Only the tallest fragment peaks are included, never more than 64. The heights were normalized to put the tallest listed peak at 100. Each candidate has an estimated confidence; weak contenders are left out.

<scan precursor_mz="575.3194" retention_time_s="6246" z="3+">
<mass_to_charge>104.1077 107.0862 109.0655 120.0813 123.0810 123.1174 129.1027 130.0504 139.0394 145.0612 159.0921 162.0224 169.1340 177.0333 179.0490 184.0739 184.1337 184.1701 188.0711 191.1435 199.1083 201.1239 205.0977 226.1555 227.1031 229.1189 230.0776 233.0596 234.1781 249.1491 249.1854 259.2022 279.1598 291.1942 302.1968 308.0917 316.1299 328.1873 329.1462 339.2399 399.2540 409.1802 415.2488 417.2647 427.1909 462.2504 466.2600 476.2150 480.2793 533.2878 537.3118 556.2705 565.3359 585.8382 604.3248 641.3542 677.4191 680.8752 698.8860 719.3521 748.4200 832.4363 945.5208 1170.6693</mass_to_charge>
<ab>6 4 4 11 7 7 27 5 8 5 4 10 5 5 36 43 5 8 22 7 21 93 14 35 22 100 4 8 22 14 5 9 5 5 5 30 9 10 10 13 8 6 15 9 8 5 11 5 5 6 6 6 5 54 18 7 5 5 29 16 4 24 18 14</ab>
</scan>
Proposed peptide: DLVPEPKIIDAALRAC, secure, 99%
Mods: none
Elemental formula: C76H130N20O23S
Calculated mass: 1722.9338 Da
Error: +1.5 ppm
Share of listed intensity explained: 54%
Bonds covered: 10 of 15
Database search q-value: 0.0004
Source protein: Cytochrome c oxidase subunit 5A, mitochondrial (Cox5a, P12787)
Position in protein: 77-92
Fragment assignments: int(PE-CO) (199.11) | a2 (201.12) | int(PK) (226.16) | int(PE) (227.10) | b2 (229.12) | b3 (328.19) | int(PKI) (339.24) | y4 (462.25) | y13^3 (466.26) | y5 (533.29) | y10^2 (537.31) | int(PEPKI) (565.34) | y11^2 (585.84) | y6 (604.32) | y12-H2O^2 (641.35) | y13^2 (698.89) | y7 (719.35) | y14^2 (748.42) | y8 (832.44) | y9 (945.52) | y11 (1170.67)

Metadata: This sample is of Mus musculus origin. A protease was not used on the sample before the peptides were measured. Fragmented using HCD.